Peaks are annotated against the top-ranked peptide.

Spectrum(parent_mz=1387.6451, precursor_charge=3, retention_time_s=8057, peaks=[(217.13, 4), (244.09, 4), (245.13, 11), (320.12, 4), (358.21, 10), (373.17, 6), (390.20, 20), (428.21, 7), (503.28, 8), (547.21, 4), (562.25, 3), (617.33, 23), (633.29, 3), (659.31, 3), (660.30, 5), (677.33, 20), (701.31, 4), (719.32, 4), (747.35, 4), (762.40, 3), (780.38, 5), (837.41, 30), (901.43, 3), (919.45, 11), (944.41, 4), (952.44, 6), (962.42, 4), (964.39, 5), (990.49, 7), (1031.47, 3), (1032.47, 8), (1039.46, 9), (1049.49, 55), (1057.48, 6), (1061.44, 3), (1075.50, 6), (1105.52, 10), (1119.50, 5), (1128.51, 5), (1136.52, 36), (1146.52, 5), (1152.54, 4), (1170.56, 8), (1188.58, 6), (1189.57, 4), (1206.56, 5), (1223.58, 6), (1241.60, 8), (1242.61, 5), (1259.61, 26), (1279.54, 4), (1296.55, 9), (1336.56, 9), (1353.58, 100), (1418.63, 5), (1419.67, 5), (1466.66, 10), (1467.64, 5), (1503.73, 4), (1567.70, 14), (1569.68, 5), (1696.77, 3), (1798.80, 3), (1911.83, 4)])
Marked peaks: int PF-CO (217.13); int NE (244.09); int PF (245.13); int FGD (320.12); int PFL (358.21); y3-NH3+ (373.17); y3+ (390.20); y4+ (503.28); int PDGYN (547.21); y5+ (617.33); int PDGYNI (660.30); int PFLFGD (677.33); y6+ (780.38); y7+ (837.41); b10+ (901.43); y8+ (952.44); y9-H2O+ (1031.47); y9-NH3+ (1032.47); y9+ (1049.49); b12-H2O+ (1057.48); b12+ (1075.50); y10-NH3+ (1119.50); y10+ (1136.52); b13-H2O+ (1170.56); b13+ (1188.58); b14-H2O+ (1241.60); b14+ (1259.61); y11-NH3+ (1279.54); y11+ (1296.55); y12-NH3+ (1336.56); y12+ (1353.58); y13+ (1466.66); b16+ (1503.73); y14+ (1567.70); y15+ (1696.77)
Match: IALDGAN(deam)GSTSSLAPFLFGDLEADTETIGC(cam)SPDGYNINEK (confidence 75%); alternatively something else (confidence 25%)
Measured neutral mass: 4159.913 Da

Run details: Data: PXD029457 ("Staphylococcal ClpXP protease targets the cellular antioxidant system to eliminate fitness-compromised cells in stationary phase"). The sample analysed here came from Staphylococcus aureus. Protease used: trypsin. The data come from Orbitrap Fusion Lumos.